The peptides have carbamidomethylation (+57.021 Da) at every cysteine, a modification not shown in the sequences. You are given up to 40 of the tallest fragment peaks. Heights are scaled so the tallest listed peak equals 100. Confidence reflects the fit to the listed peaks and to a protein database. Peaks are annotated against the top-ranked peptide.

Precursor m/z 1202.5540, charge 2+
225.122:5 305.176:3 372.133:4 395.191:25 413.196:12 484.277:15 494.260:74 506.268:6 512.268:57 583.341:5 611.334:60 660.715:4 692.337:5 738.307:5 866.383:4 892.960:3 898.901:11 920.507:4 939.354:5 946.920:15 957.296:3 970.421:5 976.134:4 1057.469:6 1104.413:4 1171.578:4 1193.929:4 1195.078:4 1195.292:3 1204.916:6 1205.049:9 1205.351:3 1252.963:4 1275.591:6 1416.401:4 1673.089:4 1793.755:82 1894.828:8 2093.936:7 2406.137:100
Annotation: 372.13 [internal-PGGC], 395.19 [b4-H2O], 413.20 [b4], 484.28 [a5], 494.26 [b5-H2O], 506.27 [y4], 512.27 [b5], 583.34 [a6], 611.33 [b6], 946.92 [y17²⁺], 970.42 [y8], 1057.47 [y9], 1275.59 [y11], 1793.76 [y16]
Call: (-17.03)-QTVTVVPGGCFFASDDSFAM(+15.99)IR
Confidence: fairly confident
Modified residues: cyclisation to pyroglutamate on the N-terminus and oxidation on M20; Calculated mass: 2403.0875 Da; Precursor error: +2.5 ppm; Share of listed intensity explained: 63%; Backbone bonds with an ion: 7 of 21; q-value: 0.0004; Neutral mass: 2403.093 Da; Order not shown by the fragments: Q1-T4, P7-F11, F12-A13, D15-F18, A19-R22

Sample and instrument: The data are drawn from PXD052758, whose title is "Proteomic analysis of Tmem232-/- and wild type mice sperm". Taxon: Mus musculus. Proteins were digested with trypsin. MS used: timsTOF Pro. Where isotope peaks gave a fragment's charge, it was converted to its singly charged m/z.